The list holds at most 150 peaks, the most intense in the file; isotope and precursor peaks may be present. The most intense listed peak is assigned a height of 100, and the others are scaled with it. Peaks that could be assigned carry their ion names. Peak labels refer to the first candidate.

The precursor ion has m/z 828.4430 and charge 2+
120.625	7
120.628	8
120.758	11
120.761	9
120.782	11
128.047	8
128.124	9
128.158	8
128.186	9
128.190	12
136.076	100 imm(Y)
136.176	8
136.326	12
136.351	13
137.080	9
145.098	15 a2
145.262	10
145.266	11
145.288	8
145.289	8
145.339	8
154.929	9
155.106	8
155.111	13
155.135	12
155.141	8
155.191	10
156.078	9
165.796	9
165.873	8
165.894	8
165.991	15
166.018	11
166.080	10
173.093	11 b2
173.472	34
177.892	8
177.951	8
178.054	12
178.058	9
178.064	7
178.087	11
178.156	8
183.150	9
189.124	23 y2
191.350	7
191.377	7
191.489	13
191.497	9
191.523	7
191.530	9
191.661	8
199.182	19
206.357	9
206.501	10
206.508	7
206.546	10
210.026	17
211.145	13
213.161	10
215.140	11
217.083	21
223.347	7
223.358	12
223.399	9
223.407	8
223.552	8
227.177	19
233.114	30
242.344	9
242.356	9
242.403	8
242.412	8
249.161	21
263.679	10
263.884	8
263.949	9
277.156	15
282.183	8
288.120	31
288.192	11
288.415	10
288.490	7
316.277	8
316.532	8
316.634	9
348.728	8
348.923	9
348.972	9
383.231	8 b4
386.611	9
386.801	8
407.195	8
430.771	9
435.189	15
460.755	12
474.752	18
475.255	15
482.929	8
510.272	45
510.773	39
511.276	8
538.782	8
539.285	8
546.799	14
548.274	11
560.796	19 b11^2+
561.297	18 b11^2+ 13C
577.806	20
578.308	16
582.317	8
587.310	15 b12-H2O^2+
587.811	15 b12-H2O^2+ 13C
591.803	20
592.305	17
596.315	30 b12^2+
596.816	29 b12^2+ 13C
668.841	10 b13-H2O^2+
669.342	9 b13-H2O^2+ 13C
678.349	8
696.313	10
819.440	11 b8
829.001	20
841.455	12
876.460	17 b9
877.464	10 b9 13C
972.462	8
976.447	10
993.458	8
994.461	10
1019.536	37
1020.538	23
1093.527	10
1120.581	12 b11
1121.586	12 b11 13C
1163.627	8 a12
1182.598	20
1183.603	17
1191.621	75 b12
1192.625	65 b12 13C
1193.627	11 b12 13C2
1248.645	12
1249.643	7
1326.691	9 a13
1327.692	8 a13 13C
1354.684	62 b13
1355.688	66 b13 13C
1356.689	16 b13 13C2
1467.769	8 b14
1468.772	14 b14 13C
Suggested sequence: ATPLLGHEGPFAYILG
Match confidence: moderate, 75%
Also possible: none close

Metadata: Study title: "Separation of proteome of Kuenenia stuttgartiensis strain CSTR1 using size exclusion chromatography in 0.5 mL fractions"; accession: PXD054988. Taxonomy: Candidatus Kuenenia stuttgartensis. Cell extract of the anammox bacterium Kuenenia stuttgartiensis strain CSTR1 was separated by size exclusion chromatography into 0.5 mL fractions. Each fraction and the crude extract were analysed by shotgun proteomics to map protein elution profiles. Experimental condition: run type: fraction series; strain: CSTR1; material: cell extract; extract: size exclusion fraction F3 (0.5 mL); fraction: F3. Proteolysis was carried out with trypsin. Spectra were recorded on Orbitrap Fusion using HCD fragmentation.